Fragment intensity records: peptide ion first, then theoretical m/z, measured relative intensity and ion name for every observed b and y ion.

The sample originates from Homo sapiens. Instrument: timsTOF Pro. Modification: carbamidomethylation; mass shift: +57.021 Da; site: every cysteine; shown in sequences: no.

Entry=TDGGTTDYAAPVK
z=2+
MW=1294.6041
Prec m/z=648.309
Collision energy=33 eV
331.125 (0.537) b4 / 343.234 (0.311) y3 / 414.271 (0.652) y4 / 432.173 (0.488) b5 / 485.308 (0.268) y5 / 533.220 (0.591) b6 /
648.247 (0.317) b7 / 648.372 (0.445) y6 / 763.398 (1.000) y7 / 811.310 (0.494) b8 / 864.446 (0.482) y8 / 953.385 (0.500) b10 /
965.494 (0.335) y9 / 1022.515 (0.402) y10 / 1050.438 (0.305) b11 / 1079.537 (0.958) y11 / 1194.564 (0.378) y12

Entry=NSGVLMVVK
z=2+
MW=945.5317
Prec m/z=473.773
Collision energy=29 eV
246.181 (0.206) y2 / 259.104 (0.518) b3 / 345.250 (0.106) y3 / 471.256 (0.457) b5 / 476.290 (1.000) y4 / 589.374 (0.653) y5 /
688.443 (0.337) y6 / 745.464 (0.397) y7 / 832.496 (0.045) y8

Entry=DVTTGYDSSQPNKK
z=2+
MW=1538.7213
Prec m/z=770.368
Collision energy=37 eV
215.103 (0.629) b2 / 316.150 (0.573) b3 / 474.219 (0.944) b5 / 486.303 (0.899) y4 / 637.283 (0.348) b6 / 701.394 (0.910) y6 /
788.426 (0.652) y7 / 903.453 (0.989) y8 / 1123.538 (0.101) y10 / 1224.585 (1.000) y11